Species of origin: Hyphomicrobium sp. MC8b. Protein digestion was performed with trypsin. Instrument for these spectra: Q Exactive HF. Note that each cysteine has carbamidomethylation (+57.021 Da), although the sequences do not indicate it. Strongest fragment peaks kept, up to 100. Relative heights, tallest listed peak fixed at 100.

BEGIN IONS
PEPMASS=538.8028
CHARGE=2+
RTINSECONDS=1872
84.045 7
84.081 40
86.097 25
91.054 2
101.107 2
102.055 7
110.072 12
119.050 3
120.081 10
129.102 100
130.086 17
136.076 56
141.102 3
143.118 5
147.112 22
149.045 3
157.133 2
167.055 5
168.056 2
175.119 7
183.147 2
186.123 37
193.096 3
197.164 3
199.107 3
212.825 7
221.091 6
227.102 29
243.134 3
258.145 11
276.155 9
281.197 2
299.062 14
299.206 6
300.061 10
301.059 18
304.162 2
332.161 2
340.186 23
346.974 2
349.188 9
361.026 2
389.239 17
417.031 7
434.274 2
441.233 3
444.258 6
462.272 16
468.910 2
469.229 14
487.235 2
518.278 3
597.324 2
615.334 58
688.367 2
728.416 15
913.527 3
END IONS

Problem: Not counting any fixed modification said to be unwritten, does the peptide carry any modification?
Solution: No, there is none to report.

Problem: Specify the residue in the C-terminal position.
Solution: K (lysine).

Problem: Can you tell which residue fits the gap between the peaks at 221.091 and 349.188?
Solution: Taking the difference yields 128.097, in agreement with lysine (K), residue mass 128.095.

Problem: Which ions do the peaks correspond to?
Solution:
y1 +K 147.112
y2 +E 276.155
y3 +L 389.239
y4 +E 518.278
y5 +P 615.334
y6 +I 728.416
y8 +GK 913.527
b2 +YG 221.091
b3 +K 349.188
b4 +I 462.272
b6 +PE 688.367
y1-H2O 129.102
y1-NH3 130.086
y2-H2O 258.145
y5-H2O 597.324
b3-NH3 332.161
b4-H2O 444.258
a2 193.096
a4 434.274
GK internal 186.123
PE-CO internal 199.107
PE internal 227.102
EL internal 243.134
GKI internal 299.206
IPE internal 340.186
PELE internal 469.229
imm. E-H2O 84.045
imm. K-NH3 84.081
imm. L/I 86.097
imm. K 101.107
imm. E 102.055
imm. Y 136.076

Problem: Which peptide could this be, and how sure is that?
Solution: YGKIPELEK
ID confidence: 99%
Competing matches: none found

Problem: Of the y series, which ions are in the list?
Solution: y1, y2, y3, y4, y5, y6 and y8.

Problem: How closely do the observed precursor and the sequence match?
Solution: Error -0.3 ppm vs. calculated m/z 538.8030.

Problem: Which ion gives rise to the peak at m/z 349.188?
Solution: For m/z 349.188, the assignment is b3: the first 3 residues (YGK), charge 1+.